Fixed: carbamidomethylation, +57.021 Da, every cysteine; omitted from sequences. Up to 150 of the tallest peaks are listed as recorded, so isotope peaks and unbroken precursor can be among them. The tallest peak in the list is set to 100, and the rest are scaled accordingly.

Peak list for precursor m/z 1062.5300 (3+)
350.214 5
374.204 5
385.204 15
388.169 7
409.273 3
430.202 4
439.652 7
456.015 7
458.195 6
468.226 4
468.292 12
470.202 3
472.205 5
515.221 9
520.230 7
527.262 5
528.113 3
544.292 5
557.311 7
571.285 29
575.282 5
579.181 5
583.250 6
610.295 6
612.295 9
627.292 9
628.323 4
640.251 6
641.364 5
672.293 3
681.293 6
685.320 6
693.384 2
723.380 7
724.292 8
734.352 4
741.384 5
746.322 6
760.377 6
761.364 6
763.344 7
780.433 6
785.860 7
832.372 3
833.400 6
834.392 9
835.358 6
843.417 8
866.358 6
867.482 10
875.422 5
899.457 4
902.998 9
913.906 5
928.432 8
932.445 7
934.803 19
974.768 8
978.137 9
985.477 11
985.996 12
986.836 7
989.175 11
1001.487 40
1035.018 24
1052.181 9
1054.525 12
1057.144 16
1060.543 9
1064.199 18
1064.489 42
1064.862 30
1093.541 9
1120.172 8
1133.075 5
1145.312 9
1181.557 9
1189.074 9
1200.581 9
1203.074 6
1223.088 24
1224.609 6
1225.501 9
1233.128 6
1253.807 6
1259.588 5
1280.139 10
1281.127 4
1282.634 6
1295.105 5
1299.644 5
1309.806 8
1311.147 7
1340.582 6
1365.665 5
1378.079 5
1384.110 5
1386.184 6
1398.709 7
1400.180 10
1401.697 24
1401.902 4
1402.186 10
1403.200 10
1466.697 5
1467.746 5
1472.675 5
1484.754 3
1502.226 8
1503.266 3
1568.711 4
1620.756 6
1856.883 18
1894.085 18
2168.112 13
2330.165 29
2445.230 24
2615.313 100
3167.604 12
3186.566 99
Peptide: AIAEWGLDYVVLTSVDRDDVADGGAEHIAK
Confidence in the match: 0.90
Other candidates: none
Chemical formula: C140H217N37O48; Explained intensity: 26%; Backbone bonds with an ion: 10 of 29; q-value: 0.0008; Protein: Lipoyl synthase, mitochondrial (Lias, Q99M04); Order not fixed by the main ion series: A1-E4, G6-L7, Y9-L12, T13-S14, D16-G24, H27-K30
Assignments: y25 (2615.313) | b9-H2O (1001.487) | b5 (571.285) | y22 (2330.165) | y23(2+) (1223.088) | y23 (2445.230) | b4 (385.204) | y4 (468.292) | y16(2+) (834.392) | y18(2+) (928.432) | b7-H2O (723.380) | b6-H2O (610.295) | b25(2+) (1295.105) | b24(2+) (1259.588) | b7 (741.384) | y25-NH3(2+) (1299.644) | y15 (1568.711)

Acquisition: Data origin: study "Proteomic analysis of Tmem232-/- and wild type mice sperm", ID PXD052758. The sample under study is from Mus musculus. Experimental condition: material: sperm from caudal epididymis; time: 8 weeks old; multiplexed genotypes: Tmem232 knockout and wild type. Enzymatic digestion was performed using trypsin. The measurements were made on timsTOF Pro. Fragment peaks have been charge-reduced to 1+ wherever their charge could be determined.